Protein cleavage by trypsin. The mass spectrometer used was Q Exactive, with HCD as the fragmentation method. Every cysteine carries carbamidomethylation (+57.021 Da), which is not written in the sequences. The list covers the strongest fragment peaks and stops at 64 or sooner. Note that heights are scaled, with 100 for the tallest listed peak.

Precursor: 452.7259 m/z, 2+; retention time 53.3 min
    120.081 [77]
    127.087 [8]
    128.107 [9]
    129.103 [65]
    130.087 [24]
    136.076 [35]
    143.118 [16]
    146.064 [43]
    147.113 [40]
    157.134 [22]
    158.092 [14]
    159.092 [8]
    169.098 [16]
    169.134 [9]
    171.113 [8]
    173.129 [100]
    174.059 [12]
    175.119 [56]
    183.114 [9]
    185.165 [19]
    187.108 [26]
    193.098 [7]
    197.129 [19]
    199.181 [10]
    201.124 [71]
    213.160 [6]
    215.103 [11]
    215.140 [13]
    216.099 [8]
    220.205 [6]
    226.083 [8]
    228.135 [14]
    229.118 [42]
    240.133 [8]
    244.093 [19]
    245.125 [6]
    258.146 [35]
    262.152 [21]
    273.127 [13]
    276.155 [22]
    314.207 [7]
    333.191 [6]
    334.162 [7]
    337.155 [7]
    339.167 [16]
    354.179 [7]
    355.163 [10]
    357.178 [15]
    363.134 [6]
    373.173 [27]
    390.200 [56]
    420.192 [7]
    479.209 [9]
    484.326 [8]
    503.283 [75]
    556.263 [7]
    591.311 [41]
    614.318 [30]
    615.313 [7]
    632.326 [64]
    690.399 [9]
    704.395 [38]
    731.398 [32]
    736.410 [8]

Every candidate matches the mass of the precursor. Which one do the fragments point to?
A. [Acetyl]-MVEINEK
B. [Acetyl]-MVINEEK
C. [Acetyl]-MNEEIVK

Answer: A ([Acetyl]-MVEINEK). b and y ions matched in the spectrum: 8 for A, 6 for B and 3 for C.

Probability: 99%
Interpreted peaks: 129.103 = y1-H2O, 130.087 = y1-NH3, 146.064 = a1, 147.113 = y1, 174.059 = b1, 258.146 = y2-H2O, 273.127 = b2, 276.155 = y2, 339.167 = internal EIN-H2O, 357.178 = internal EIN, 373.173 = y3-NH3, 390.200 = y3, 503.283 = y4, 614.318 = y5-H2O, 632.326 = y5, 731.398 = y6